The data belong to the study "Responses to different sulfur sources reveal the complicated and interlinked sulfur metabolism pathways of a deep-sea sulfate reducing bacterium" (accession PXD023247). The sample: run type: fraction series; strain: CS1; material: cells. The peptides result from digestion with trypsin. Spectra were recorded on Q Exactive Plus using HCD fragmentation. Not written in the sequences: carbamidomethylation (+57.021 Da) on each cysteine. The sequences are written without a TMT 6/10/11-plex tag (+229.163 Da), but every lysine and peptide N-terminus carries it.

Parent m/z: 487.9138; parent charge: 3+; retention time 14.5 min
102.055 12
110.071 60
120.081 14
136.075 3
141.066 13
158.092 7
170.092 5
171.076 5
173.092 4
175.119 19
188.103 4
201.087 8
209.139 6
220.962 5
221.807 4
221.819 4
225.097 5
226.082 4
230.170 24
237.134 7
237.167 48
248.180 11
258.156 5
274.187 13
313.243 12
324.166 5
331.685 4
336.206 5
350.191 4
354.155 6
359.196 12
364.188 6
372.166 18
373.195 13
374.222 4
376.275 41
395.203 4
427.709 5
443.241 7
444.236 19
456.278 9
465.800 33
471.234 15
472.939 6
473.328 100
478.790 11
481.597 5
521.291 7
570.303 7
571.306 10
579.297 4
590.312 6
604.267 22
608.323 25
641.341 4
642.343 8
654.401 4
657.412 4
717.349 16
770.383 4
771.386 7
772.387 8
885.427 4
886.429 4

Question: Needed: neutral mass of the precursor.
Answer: Computed: 1460.720 Da. Method: (m/z − 1.00728) × 3.

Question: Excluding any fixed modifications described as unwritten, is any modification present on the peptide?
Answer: The answer is no.

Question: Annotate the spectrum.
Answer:
mz,ion
175.119,y1 +R
604.267,y5
717.349,y6 +I
427.709,y7++ +H
374.222,b2 +SG
521.291,b3 +F
608.323,b4 +S
373.195,b5++ +H
158.092,y1-NH3
590.312,b4-H2O
364.188,b5-H2O++
354.155,int(FSH-H2O)
372.166,int(FSH)
102.055,immonium E
110.071,immonium H
120.081,immonium F
230.170,intact tag

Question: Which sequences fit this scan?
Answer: {"SGFSHIDEQGR": "secure"}

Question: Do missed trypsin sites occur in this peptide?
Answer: No missed sites.

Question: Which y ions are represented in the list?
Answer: y1, y5, y6 and y7.

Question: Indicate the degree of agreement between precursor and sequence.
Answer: The calculated m/z is 487.9143, so the error is -1.0 ppm.

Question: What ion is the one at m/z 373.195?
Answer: The ion observed at m/z 373.195 is b5++. It represents the first 5 residues (SGFSH), charge 2+.